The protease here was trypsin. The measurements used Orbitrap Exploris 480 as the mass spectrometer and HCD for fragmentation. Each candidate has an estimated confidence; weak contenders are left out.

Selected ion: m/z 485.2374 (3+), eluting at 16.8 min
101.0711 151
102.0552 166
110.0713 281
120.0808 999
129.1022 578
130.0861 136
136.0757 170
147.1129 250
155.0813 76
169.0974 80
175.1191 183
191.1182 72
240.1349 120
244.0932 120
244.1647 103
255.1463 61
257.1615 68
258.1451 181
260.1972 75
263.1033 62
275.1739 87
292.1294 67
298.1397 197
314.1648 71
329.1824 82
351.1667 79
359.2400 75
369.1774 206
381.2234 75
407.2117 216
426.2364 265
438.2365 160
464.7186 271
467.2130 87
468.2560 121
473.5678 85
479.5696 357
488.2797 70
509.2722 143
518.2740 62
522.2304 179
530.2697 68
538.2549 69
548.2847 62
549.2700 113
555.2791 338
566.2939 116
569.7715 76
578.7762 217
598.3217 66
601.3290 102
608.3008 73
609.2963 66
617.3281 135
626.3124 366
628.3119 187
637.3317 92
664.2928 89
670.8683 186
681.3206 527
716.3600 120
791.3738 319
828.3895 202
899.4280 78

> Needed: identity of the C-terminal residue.
Residue: lysine (K).

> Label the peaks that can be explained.
immonium Q 101.0711 | immonium E 102.0552 | immonium F 120.0808 | y1-18 129.1022 | y1-17 130.0861 | immonium Y 136.0757 | y1 147.1129 | b3-18^2 169.0974 | b2-18 240.1349 | int. DQ 244.0932 | y2-18 257.1615 | b2 258.1451 | int. FD 263.1033 | y2 275.1739 | int. QY 292.1294 | int. EPA 298.1397 | int. PAEA 369.1774 | b4 426.2364 | y3 438.2365 | b5-17 538.2549 | y4-18 548.2847 | y4-17 549.2700 | b5 555.2791 | y4 566.2939 | a6 598.3217 | b6-18 608.3008 | b6 626.3124 | y5-17 664.2928 | y5 681.3206 | y6 828.3895 | y7 899.4280

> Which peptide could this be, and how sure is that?
#1 KEPAEAFDQYQK, secure